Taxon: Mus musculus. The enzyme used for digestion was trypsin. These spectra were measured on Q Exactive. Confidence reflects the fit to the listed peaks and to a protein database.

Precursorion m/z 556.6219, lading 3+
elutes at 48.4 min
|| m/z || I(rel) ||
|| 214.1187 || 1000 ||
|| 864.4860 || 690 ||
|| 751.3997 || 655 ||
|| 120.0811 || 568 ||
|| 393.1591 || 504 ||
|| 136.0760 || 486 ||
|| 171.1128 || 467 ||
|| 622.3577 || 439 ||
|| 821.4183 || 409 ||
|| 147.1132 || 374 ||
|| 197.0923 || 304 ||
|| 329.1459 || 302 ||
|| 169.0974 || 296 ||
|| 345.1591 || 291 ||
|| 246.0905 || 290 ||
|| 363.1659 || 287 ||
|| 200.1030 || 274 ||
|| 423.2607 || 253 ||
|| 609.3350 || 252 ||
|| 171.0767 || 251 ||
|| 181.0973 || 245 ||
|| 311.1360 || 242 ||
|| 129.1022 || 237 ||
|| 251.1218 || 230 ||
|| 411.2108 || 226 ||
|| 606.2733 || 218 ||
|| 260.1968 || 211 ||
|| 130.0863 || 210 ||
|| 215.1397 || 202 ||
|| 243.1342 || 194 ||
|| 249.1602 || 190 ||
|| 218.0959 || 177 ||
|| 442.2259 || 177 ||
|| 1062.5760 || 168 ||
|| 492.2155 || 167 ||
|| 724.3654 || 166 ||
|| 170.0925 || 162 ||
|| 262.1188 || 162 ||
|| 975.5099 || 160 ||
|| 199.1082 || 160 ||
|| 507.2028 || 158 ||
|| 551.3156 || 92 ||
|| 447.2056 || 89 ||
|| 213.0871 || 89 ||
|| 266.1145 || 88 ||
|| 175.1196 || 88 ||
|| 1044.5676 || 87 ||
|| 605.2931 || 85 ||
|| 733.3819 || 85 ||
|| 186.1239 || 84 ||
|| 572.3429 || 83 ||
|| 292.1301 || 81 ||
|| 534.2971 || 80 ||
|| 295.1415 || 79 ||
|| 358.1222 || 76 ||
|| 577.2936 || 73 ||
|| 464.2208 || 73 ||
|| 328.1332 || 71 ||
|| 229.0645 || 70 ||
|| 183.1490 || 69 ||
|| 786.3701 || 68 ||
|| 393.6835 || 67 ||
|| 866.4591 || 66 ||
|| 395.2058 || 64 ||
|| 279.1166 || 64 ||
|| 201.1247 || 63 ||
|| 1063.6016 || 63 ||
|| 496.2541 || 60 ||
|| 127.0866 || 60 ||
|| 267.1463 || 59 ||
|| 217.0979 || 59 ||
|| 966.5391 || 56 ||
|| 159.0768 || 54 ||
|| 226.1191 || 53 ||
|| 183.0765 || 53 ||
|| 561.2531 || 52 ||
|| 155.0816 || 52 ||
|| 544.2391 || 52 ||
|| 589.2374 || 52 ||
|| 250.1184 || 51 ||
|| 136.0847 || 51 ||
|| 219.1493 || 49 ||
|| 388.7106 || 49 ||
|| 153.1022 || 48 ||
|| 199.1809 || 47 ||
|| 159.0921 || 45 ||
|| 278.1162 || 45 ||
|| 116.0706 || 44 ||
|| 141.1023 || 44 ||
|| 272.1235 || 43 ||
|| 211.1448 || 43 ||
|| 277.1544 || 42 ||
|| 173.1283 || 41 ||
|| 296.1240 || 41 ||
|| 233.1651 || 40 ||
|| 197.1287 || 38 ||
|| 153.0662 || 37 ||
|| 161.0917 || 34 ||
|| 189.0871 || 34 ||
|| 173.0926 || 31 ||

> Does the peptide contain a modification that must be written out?
No modification to report.

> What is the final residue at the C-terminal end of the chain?
Lysine (K).

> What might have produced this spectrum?
1) VNMFNPTLEAQYIK: 0.99

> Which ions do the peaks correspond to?
imm F: 120.0811
y1-H2O: 129.1022
y1-NH3: 130.0863
imm Y: 136.0760
y1: 147.1132
int(PT-CO): 171.1128
int(PT-H2O): 181.0973
a2: 186.1239
b2-NH3: 197.0923
int(TL-H2O): 197.1287
int(PT): 199.1082
int(AQ): 200.1030
b2: 214.1187
int(TL): 215.1397
int(NM-CO): 218.0959
int(LE): 243.1342
int(NM): 246.0905
int(YI-CO): 249.1602
int(MF-CO): 251.1218
y2: 260.1968
int(FN): 262.1188
int(YI): 277.1544
int(MF): 279.1166
int(QY): 292.1301
int(EAQ-H2O): 311.1360
b3-NH3: 328.1332
int(EAQ): 329.1459
b3: 345.1591
int(AQY): 363.1659
int(NMF): 393.1591
y3: 423.2607
int(NMFN): 507.2028
y4-NH3: 534.2971
y4: 551.3156
b5-NH3: 589.2374
b5: 606.2733
y5: 622.3577
y6-H2O: 733.3819
y6: 751.3997
b7-H2O: 786.3701
y7: 864.4860
y9-H2O: 1044.5676
y9: 1062.5760

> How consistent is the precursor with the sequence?
The error is +3.0 ppm, given a calculated m/z of 556.6202.

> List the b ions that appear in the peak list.
b2, b3 and b5.